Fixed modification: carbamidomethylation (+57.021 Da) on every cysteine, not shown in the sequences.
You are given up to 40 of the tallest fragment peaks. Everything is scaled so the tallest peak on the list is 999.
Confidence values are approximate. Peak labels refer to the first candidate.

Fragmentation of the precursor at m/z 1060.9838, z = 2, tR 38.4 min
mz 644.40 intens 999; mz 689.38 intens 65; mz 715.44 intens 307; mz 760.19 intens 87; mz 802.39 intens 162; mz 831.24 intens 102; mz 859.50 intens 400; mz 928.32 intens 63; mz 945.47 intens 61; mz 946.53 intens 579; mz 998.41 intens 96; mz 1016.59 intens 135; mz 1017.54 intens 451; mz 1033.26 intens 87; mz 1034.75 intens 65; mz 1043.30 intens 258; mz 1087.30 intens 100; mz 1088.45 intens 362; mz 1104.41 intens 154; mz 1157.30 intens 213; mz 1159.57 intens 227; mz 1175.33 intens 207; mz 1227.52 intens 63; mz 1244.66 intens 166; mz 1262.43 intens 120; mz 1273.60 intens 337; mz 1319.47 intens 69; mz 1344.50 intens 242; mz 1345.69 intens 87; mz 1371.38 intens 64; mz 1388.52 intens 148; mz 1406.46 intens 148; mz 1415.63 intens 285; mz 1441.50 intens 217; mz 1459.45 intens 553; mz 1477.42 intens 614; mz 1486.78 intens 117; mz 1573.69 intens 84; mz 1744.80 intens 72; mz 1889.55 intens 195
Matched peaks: 644.40: y6 | 689.38: b8-NH3 | 715.44: y7 | 760.19: b9-NH3 | 802.39: y8 | 831.24: b10-NH3 | 859.50: y9 | 928.32: y10-H2O | 945.47: b11-NH3 | 946.53: y10 | 1016.59: b12-NH3 | 1017.54: y11 | 1087.30: b13-NH3 | 1088.45: y12 | 1104.41: b13 | 1159.57: y13 | 1175.33: b14 | 1244.66: b15-H2O | 1262.43: b15 | 1273.60: y14 | 1319.47: b16 | 1344.50: y15 | 1345.69: y15 iso1 | 1388.52: b17-H2O | 1406.46: b17 | 1415.63: y16 | 1477.42: b18 | 1486.78: y17 | 1573.69: y18 | 1744.80: y20
Top hit: GGYVGNSAAANAAASGSAPEADGR, probability 99%
Modified residues: none
Molecular formula: C85H133N29O35
Calculated monoisotopic mass: 2119.9519 Da
Bond coverage: 14 of 23
Protein: Major ampullate spidroin 1D variant 1 (MaSp1D1, A0A8X6QZ34)
Residues: 1136-1159
Residues whose order the peaks leave open: G1-V4, G5-N6, P19-R24

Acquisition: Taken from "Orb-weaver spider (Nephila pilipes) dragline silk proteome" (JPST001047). The sample analysed here came from Nephila pilipes. Sample conditions: material: dragline silk. Digestion protease: trypsin. Measured on LTQ Orbitrap. Fragment tolerance: 0.5 m/z.